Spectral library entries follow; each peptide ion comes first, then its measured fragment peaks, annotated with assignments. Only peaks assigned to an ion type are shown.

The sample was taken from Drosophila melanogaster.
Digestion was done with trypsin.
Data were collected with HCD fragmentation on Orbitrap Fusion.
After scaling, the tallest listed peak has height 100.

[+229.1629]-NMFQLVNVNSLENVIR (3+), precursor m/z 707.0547
120.081:23 [imm F]
175.119:18 [y(1)]
186.124:8 [int(VN-CO)]
214.118:11 [int(VN)]
230.170:29 [cleaved tag]
344.212:11 [b(1)]
475.253:37 [b(2)]
501.313:12 [y(4)]
622.321:39 [b(3)]
630.356:12 [y(5)]
722.386:13 [a(4)]
743.439:11 [y(6)]
750.380:100 [b(4)]
830.473:19 [y(7)]
863.464:45 [b(5)]
927.488:7 [y(8)-NH3]
944.515:50 [y(8)]
962.533:11 [b(6)]
1043.584:10 [y(9)]
1076.575:11 [b(7)]
1140.598:8 [y(10)-NH3]
1157.626:32 [y(10)]
Conf.: 99%